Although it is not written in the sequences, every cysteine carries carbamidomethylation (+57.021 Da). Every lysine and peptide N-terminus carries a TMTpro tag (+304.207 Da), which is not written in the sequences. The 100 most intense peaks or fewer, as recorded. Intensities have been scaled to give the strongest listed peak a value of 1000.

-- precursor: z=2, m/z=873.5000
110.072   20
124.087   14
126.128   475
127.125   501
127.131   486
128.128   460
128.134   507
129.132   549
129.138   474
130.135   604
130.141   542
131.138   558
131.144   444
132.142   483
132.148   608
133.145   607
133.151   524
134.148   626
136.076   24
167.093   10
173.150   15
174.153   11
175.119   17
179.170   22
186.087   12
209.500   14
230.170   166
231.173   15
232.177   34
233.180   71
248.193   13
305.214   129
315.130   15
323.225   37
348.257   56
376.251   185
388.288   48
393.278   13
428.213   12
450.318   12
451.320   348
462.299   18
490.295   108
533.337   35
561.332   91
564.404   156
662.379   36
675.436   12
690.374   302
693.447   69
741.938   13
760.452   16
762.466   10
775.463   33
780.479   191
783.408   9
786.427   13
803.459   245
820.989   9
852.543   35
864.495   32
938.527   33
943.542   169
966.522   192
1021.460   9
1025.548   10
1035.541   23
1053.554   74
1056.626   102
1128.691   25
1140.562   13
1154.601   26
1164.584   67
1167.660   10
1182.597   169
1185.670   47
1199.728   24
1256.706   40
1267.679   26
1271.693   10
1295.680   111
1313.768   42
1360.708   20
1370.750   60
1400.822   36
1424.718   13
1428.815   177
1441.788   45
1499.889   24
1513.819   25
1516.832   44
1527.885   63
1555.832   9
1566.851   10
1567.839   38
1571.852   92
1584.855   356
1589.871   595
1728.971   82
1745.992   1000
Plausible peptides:
#1 ANAELYSEIK - 99%
Modifications: only the fixed ones
Monoisotopic mass: 1744.9856 Da
Share of listed intensity explained: 84%
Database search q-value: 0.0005
From protein: Nebulin-related-anchoring protein-like (LOC103055167, A0A9F2RCD1)
Protein positions: 532-541
Protein's organism: Python bivittatus
Precursor neutral mass: 1744.985 Da
Explained peaks: 451.320 -> y1, 564.404 -> y2, 693.447 -> y3, 780.479 -> y4, 943.542 -> y5, 1056.626 -> y6, 1185.670 -> y7, 1256.706 -> y8, 1370.750 -> y9, 376.251 -> b1, 490.295 -> b2, 561.332 -> b3, 690.374 -> b4, 803.459 -> b5, 966.522 -> b6, 1053.554 -> b7, 1182.597 -> b8, 1295.680 -> b9, 675.436 -> y3-H2O, 762.466 -> y4-H2O, 1167.660 -> y7-H2O, 786.427 -> b5-NH3, 1035.541 -> b7-H2O, 1164.584 -> b8-H2O, 348.257 -> a1, 462.299 -> a2, 533.337 -> a3, 662.379 -> a4, 775.463 -> a5, 938.527 -> a6, 1154.601 -> a8, 1267.679 -> a9, 864.495 -> p-H2O^2, 1745.992 -> p, 186.087 -> int(NA), 315.130 -> int(NAE), 428.213 -> int(NAEL), 136.076 -> imm(Y), 305.214 -> cleaved tag, 126.128 -> reporter, 127.125 -> reporter, 127.131 -> reporter, 128.128 -> reporter, 128.134 -> reporter, 129.132 -> reporter, 129.138 -> reporter, 130.135 -> reporter, 130.141 -> reporter, 131.138 -> reporter, 131.144 -> reporter, 132.142 -> reporter, 132.148 -> reporter, 133.145 -> reporter, 133.151 -> reporter, 134.148 -> reporter

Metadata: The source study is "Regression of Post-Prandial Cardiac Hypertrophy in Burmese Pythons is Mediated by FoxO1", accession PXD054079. Biological source: Python bivittatus. Sample details: material: heart ventricle tissue; mixed: pooled feeding timepoints (TMT multiplex). Proteolysis was carried out with trypsin. The measurements were made on Q Exactive HF-X. Peaks come from MaxQuant's processed lists, in which most multiply charged fragments are given as 1+.